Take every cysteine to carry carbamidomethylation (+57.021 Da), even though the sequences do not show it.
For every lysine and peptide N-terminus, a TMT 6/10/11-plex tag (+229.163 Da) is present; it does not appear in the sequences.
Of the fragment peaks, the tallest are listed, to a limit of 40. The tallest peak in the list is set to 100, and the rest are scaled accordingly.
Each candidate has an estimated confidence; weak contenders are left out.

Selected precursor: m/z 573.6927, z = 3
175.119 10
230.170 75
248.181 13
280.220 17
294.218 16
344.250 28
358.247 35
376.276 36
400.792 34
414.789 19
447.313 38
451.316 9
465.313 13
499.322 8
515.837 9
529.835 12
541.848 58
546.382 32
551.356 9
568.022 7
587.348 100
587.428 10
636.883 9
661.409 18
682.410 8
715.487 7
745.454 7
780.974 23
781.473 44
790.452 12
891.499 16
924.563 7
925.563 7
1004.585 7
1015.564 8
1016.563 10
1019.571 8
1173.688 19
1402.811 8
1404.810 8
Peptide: KQLTEDVAK (99%)
Modifications: only the fixed ones; Elemental formula: C68[13C]12H138N15[15N]3O22; Calculated mass: 1718.0547 Da; Precursor error: +0.9 ppm; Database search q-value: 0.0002; Stretches of unproven order: none
Peak assignments:
175.119 10 ?
230.170 75 cleaved tag
248.181 13 ?
280.220 17 ?
294.218 16 b1^2
344.250 28 ?
358.247 35 b2^2
376.276 36 y1
400.792 34 ?
414.789 19 b3^2
447.313 38 y2
451.316 9 ?
465.313 13 b4^2
499.322 8 ?
515.837 9 ?
529.835 12 b5^2
541.848 58 ?
546.382 32 y3
551.356 9 ?
568.022 7 precursor-NH3^3
587.348 100 b6^2
587.428 10 b1
636.883 9 b7^2
661.409 18 y4
682.410 8 ?
715.487 7 b2
745.454 7 ?
780.974 23 ?
781.473 44 ?
790.452 12 y5
891.499 16 y6
924.563 7 ?
925.563 7 ?
1004.585 7 y7
1015.564 8 ?
1016.563 10 ?
1019.571 8 ?
1173.688 19 b6
1402.811 8 ?
1404.810 8 ?

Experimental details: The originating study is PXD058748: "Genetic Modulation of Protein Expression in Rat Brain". Sample from Rattus norvegicus. Sample details: material: whole brain. The protease here was trypsin. The mass spectrometer used was Orbitrap Fusion, with HCD as the fragmentation method.